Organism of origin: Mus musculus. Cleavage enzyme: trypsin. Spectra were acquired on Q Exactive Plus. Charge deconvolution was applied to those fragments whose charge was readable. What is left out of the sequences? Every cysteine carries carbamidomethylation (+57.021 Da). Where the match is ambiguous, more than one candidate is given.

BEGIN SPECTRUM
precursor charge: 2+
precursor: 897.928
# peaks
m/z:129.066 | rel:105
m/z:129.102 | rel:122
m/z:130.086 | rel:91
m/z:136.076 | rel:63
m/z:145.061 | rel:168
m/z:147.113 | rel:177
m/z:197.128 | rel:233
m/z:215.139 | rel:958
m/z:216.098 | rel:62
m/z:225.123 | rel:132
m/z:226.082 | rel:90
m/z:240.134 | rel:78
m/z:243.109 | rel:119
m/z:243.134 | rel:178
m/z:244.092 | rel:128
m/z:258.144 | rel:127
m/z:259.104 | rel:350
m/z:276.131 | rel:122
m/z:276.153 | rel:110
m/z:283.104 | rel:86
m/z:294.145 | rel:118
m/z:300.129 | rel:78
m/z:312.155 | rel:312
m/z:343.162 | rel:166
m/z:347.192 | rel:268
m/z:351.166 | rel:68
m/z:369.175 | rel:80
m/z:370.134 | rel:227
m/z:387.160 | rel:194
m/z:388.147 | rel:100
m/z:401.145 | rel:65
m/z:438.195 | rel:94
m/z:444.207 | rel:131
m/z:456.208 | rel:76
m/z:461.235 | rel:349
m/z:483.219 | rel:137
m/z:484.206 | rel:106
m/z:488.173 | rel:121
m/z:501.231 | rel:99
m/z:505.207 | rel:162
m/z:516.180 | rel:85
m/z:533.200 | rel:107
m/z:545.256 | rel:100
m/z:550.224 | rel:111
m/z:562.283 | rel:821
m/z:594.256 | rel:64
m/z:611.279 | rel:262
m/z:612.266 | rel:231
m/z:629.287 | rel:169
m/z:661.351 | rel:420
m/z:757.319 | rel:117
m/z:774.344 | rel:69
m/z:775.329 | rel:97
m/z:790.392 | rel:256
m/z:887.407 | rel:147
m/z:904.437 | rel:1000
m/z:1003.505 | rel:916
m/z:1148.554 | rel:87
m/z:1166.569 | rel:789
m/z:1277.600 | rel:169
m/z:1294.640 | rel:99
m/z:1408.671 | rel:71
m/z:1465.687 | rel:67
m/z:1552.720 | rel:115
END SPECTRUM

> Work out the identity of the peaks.
147.11 [y1+], 276.15 [y2+], 347.19 [y3+], 461.24 [y4+], 562.28 [y5+], 661.35 [y6+], 790.39 [y7+], 904.44 [y8+], 1003.51 [y9+], 1166.57 [y10+], 1408.67 [y12+], 1465.69 [y13+], 1552.72 [y14+], 243.13 [b2+], 501.23 [b5+], 629.29 [b6+], 129.10 [y1-H2O+], 130.09 [y1-NH3+], 258.14 [y2-H2O+], 444.21 [y4-NH3+], 545.26 [y5-NH3+], 887.41 [y8-NH3+], 1148.55 [y10-H2O+], 1277.60 [y11-NH3+], 225.12 [b2-H2O+], 312.16 [b3-H2O+], 369.18 [b4-H2O+], 483.22 [b5-H2O+], 484.21 [b5-NH3+], 611.28 [b6-H2O+], 612.27 [b6-NH3+], 774.34 [b7-H2O+], 775.33 [b7-NH3+], 215.14 [a2+], 145.06 [internal-SG], 216.10 [internal-TN], 226.08 [internal-NE-H2O], 243.11 [internal-NQ], 244.09 [internal-NE], 259.10 [internal-SGN], 300.13 [internal-GNQ], 343.16 [internal-VNE], 387.16 [internal-SGNQ], 136.08 [imm Y]

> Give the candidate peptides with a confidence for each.
1. EISGNQYVNEVTNAEK: 0.99

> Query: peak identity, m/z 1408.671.
The identity of the m/z 1408.671 peak is y12+: the last 12 residues (NQYVNEVTNAEK), charge 1+.